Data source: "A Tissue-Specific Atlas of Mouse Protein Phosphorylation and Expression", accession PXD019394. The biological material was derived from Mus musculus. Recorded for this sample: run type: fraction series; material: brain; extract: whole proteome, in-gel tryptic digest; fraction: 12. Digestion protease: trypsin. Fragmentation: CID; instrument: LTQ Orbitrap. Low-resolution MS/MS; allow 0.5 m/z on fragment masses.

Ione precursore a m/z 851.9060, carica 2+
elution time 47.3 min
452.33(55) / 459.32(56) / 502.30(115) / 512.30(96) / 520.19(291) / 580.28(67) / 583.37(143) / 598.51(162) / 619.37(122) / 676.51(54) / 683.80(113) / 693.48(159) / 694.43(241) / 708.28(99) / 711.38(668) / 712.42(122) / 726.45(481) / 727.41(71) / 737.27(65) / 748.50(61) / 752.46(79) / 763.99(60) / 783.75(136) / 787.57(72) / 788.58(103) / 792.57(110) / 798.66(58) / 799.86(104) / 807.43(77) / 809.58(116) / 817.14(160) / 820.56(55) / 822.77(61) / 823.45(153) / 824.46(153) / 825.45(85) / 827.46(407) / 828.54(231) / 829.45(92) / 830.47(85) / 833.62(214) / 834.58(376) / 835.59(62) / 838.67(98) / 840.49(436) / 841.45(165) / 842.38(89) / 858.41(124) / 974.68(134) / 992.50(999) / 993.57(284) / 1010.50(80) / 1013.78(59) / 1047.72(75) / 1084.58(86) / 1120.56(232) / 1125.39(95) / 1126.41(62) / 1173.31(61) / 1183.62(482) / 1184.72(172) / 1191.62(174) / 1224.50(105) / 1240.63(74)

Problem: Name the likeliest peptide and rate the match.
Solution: {"ASPQQAQFPEVGSGAQT": 0.99}

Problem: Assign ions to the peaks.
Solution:
502.30	y6-H2O
512.30	b5
520.19	y6
583.37	b6
619.37	y7
694.43	b7-NH3
711.38	b7
712.42	b7 iso1
748.50	y8
840.49	b8-H2O
858.41	b8
992.50	y10
993.57	y10 iso1
1084.58	b10
1120.56	y11
1183.62	b11
1184.72	b11 iso1
1191.62	y12
1240.63	b12

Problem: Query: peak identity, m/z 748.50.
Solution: m/z 748.50, ion y8, the last 8 residues (EVGSGAQT), charge 1+.

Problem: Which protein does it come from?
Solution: Isoform 2 of Probable thioesterase PNKD (Pnkd, Q69ZP3-2), residues 126 to 142.

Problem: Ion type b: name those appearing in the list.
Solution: b5, b6, b7, b8, b10, b11 and b12.

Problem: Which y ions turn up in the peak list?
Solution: y6, y7, y8, y10, y11 and y12.